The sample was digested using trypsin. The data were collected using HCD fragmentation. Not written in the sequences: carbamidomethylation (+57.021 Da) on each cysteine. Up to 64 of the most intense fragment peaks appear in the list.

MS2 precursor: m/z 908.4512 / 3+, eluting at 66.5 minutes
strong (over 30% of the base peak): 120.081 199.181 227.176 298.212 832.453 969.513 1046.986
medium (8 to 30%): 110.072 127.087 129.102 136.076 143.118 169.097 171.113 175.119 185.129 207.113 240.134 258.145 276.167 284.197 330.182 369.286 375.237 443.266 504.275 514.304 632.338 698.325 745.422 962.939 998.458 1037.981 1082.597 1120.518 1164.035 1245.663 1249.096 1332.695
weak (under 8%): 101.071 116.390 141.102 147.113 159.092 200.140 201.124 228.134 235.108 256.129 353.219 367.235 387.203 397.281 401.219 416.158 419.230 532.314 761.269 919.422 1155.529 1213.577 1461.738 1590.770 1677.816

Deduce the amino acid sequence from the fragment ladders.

Charge 3+ and m/z 908.4512 put the neutral mass of the precursor at 2722.332 Da.

y series (read from the C-terminus; start 19.018, water plus a proton):
y1 175.119: +156.101 = R
y2 276.167: +101.048 = T
y3 375.237: +99.070 = V
y4 504.275: +129.038 = E
y5 632.338: +128.063 = Q
y6 745.422: +113.084 = L/I
y7 832.453: +87.031 = S
y8 969.513: +137.060 = H
y9 1082.597: +113.084 = L/I
y10 1245.663: +163.066 = Y
y11 1332.695: +87.032 = S
y12 1461.738: +129.043 = E
y13 1590.770: +129.032 = E
y14 1677.816: +87.046 = S
Step from the final y ion to the whole peptide (MH+): 1045.52 = residues not identified by this step

b ladder as read from the N-terminus, with a proton (1.007) as the base:
b2 227.176: +226.169 = tentatively L/I + L/I
b3 298.212: +71.036 = A
b4 397.281: +99.069 = V

From b 397.281, y 1677.816 and the neutral mass: 649.25 = residues not identified by this step

Result: [226.169 Da]AV[649.25 Da]SEESYLHSLQEVTR, incomplete where a mass is shown. Read L as L or I.

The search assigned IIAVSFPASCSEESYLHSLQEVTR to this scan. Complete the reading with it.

II accounts for the 226.169 gap (calc. 226.168).
SFPASC(+57.02) accounts for the 649.25 gap (calc. 649.253).
Its calculated mass is 2722.327 Da, and the precursor gives 2722.332.

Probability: 99%
Interpreted peaks: y1 175.119; y2 276.167; y3 375.237; y4 504.275; y5 632.338; y6 745.422; y7 832.453; y8 969.513; y9 1082.597; y10 1245.663; y11 1332.695; y12 1461.738; y13 1590.770; y14 1677.816; y15++ 919.422; y16++ 962.939; y17++ 998.458; y18++ 1046.986; y19++ 1120.518; y20++ 1164.035; y21++ 1213.577; y22++ 1249.096; b2 227.176; b3 298.212; b4 397.281; y18-H2O++ 1037.981; y20-NH3++ 1155.529; a2 199.181; a4 369.286; internal-PA-CO 141.102; internal-AV-CO 143.118; internal-PA 169.097; internal-AV 171.113; internal-IA 185.129; internal-SL 201.124; internal-SF-CO 207.113; internal-SF 235.108; internal-AVS-H2O 240.134; internal-PAS 256.129; internal-AVS 258.145; internal-IAV 284.197; internal-PASC 416.158; Q immonium 101.071; H immonium 110.072; F immonium 120.081; Y immonium 136.076